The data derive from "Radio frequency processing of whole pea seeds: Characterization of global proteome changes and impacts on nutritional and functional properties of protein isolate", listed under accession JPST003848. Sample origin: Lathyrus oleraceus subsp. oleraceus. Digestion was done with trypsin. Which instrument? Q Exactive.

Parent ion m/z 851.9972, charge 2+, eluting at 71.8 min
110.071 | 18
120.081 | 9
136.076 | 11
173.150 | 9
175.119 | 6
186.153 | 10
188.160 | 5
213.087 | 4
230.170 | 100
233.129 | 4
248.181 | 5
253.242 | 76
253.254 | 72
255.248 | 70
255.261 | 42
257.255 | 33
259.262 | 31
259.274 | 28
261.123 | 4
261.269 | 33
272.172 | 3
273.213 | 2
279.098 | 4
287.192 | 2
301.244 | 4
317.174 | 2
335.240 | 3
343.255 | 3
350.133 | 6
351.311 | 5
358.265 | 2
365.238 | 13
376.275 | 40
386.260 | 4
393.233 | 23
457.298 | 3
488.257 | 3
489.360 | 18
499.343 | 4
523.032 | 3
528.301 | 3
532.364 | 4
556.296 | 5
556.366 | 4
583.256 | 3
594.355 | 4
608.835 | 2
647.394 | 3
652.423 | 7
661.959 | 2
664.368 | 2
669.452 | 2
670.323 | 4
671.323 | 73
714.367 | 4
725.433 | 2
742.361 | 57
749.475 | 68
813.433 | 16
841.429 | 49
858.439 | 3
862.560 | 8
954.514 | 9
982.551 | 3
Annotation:
376.275,y1
489.360,y2
652.423,y3
749.475,y4
862.560,y5
393.233,b1
556.296,b2
671.323,b3
742.361,b4
841.429,b5
954.514,b6
358.265,y1-H2O
365.238,a1
528.301,a2
714.367,a4
813.433,a5
350.133,int YDA
136.076,imm(Y)
230.170,tag ion
Likeliest peptide: (+229.16)-YYDAVIPYLK(+229.16) (confident, 99%)
Chemical formula: C78[13C]8H129N13[15N]2O20
Monoisotopic mass: 1701.9747 Da
Explained intensity: 49%
Bond coverage: 9 of 9
Protein match: Uncharacterized protein (KIW84_071839, A0A9D4VKG7)
Protein positions: 542-551
Neutral mass: 1701.980 Da
Order not fixed by the main ion series: none